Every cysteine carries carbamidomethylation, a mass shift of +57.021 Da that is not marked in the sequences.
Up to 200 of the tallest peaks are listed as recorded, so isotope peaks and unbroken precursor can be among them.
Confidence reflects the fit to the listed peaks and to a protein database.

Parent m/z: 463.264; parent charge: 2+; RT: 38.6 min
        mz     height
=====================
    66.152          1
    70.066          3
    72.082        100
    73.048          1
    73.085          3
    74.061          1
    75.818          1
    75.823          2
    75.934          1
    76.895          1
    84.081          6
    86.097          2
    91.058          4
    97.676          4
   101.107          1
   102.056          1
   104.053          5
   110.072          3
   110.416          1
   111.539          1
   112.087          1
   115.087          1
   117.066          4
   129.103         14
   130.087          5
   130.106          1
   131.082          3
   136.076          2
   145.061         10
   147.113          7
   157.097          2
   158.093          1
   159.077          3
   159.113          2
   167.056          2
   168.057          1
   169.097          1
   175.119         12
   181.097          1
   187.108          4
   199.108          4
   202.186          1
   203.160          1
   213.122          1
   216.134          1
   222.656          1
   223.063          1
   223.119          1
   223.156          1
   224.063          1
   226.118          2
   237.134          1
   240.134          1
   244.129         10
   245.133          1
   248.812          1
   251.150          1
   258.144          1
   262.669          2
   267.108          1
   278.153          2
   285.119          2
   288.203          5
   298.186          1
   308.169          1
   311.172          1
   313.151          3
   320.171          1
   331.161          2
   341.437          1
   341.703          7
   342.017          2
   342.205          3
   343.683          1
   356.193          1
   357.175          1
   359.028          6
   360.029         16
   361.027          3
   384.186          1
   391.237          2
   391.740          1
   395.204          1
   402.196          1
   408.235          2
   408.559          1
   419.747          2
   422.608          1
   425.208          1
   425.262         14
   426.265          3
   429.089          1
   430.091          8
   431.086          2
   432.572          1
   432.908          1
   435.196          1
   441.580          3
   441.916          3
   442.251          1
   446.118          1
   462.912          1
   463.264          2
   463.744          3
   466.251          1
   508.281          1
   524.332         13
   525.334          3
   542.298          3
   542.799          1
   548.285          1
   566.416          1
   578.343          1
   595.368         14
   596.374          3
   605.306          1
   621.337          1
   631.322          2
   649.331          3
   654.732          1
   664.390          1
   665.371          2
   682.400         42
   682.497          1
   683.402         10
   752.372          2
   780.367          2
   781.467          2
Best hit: SGVSAVHLR 99%
Chemical formula: C39H68N14O12 | Calculated mass: 924.5141 Da | Matched intensity: 70% | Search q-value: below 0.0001 | Taxon: Leishmania tarentolae | Residues whose order the peaks leave open: none
Peak labels:
* 72.08 = imm. V
* 73.09 = imm. V+i
* 86.10 = imm. L/I
* 110.07 = imm. H
* 112.09 = imm. R-NH3
* 117.07 = a2
* 129.10 = int(GV-CO)
* 130.11 = int(GV-CO)+i
* 131.08 = int(SA-CO)
* 145.06 = b2
* 157.10 = int(GV)
* 158.09 = y1-NH3
* 159.08 = int(SA)
* 159.11 = int(VS-CO)
* 169.10 = int(VS-H2O)
* 175.12 = y1
* 187.11 = int(VS)
* 216.13 = a3
* 223.16 = int(HL-CO)
* 226.12 = b3-H2O
* 237.13 = int(VH)
* 240.13 = int(VSA-H2O)
* 244.13 = b3
* 245.13 = b3+i
* 251.15 = int(HL)
* 258.14 = int(VSA)
* 262.67 = y4^2
* 288.20 = y2
* 298.19 = y5^2
* 308.17 = int(AVH)
* 313.15 = b4-H2O
* 331.16 = b4
* 341.70 = y6^2
* 342.21 = y6^2+i
* 384.19 = b5-H2O
* 391.24 = y7^2
* 391.74 = y7^2+i
* 395.20 = int(SAVH)
* 402.20 = b5
* 408.24 = y3-NH3
* 419.75 = y8^2
* 425.26 = y3
* 426.27 = y3+i
* 463.26 = parent^2
* 524.33 = y4
* 525.33 = y4+i
* 578.34 = y5-NH3
* 595.37 = y5
* 596.37 = y5+i
* 664.39 = y6-H2O
* 665.37 = y6-NH3
* 682.40 = y6
* 683.40 = y6+i
* 781.47 = y7

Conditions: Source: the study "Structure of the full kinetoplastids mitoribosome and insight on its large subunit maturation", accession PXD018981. The study's record names Leishmania tarentolae and Trypanosoma cruzi cruzi. Enzyme: trypsin. Which instrument and fragmentation? Q Exactive and HCD.